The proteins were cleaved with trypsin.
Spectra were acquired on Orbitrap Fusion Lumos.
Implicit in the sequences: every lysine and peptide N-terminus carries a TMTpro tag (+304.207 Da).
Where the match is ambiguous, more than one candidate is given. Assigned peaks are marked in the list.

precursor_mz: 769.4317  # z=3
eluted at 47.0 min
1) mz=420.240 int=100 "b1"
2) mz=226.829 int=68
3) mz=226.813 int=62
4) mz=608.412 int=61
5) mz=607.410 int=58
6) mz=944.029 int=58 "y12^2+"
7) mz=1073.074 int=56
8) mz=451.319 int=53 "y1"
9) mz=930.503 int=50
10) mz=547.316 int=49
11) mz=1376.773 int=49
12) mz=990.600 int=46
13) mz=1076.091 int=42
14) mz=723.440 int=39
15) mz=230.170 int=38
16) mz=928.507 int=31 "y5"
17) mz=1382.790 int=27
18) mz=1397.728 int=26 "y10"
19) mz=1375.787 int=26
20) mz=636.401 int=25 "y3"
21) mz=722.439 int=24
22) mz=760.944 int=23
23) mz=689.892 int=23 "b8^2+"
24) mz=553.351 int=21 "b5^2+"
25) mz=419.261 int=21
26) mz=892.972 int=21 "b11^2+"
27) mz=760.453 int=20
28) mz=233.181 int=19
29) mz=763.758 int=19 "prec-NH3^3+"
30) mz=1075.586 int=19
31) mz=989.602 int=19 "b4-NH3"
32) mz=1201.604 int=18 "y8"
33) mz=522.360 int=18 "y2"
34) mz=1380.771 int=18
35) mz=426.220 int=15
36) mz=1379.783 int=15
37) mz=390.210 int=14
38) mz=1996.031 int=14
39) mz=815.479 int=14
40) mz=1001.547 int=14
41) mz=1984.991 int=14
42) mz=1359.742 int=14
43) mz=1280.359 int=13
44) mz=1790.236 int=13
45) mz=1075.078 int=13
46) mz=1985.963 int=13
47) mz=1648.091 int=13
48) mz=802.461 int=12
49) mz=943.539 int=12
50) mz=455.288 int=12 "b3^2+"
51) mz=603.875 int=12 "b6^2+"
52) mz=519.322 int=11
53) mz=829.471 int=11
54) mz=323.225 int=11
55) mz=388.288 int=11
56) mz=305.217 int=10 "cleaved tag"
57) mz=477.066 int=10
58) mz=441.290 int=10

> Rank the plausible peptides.
N(+0.98)GKPVTGDEYNAK
Posterior probability: 99%
Other candidates: -